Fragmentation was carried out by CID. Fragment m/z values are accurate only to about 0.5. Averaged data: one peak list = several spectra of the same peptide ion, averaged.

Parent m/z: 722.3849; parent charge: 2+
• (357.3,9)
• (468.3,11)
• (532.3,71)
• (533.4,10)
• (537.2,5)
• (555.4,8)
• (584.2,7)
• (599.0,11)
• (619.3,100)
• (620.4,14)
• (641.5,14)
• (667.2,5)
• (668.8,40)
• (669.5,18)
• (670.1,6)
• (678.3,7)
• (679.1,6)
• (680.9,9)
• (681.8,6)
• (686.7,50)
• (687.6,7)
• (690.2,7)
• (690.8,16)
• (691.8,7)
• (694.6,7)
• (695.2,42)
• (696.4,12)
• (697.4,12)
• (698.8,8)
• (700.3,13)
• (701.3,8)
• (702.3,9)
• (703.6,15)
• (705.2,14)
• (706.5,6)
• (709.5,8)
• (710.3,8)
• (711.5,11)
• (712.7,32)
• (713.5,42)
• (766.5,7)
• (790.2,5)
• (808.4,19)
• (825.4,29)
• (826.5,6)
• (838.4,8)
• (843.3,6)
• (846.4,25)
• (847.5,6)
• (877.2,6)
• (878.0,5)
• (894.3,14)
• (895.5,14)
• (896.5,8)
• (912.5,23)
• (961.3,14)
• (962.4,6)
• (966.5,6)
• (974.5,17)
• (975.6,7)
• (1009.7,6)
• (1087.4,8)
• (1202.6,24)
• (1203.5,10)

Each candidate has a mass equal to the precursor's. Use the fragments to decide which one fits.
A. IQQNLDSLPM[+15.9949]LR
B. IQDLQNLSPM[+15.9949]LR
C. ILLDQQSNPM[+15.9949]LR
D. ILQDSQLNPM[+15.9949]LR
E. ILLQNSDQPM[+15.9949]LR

B fits best.

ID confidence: 0.99
Ions assigned: 357.3 is b3+, 532.3 is y4+, 533.4 is y4+ isotope, 619.3 is y5+, 620.4 is y5+ isotope, 713.5 is parent-H2O++, 808.4 is b7-NH3+, 825.4 is b7+, 826.5 is b7+ isotope, 846.4 is y7+, 847.5 is y7+ isotope, 895.5 is b8-NH3+, 896.5 is b8-NH3+ isotope, 912.5 is b8+, 974.5 is y8+, 975.6 is y8+ isotope, 1202.6 is y10+, 1203.5 is y10+ isotope